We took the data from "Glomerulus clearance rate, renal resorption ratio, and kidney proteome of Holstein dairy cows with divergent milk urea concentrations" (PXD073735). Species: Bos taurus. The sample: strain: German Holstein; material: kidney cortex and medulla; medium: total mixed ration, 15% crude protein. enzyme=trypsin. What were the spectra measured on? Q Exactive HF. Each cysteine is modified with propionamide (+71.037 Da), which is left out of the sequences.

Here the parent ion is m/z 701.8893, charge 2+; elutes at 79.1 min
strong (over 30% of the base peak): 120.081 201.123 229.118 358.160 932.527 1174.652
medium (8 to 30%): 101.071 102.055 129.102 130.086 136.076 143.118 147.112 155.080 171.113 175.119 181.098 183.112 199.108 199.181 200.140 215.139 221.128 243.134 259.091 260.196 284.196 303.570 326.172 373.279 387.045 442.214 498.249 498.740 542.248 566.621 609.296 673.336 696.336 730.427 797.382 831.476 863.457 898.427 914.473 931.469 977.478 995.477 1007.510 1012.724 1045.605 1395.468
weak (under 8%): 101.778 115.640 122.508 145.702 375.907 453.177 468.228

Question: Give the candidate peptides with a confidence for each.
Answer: VEELTTDLEILK - almost certain, 99%

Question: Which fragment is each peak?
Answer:
m/z 229.118: b2
m/z 201.123: a2
m/z 932.527: y8
m/z 358.160: b3
m/z 1174.652: y10
m/z 831.476: y7
m/z 147.112: y1
m/z 730.427: y6
m/z 1045.605: y9
m/z 129.102: y1-H2O
m/z 215.139: int(LT)
m/z 260.196: y2
m/z 243.134: int(EL)
m/z 102.055: imm E
m/z 130.086: y1-NH3
m/z 373.279: y3
m/z 673.336: b6
m/z 259.091: int(EE)
Probable second peptide in the scan: FTNPFGLASATPTTSSSM(ox)IR/3 at m/z 701.35, with y1 175.119, y5 609.296, y6 696.336, y7 797.382, y8 898.427, y9 995.477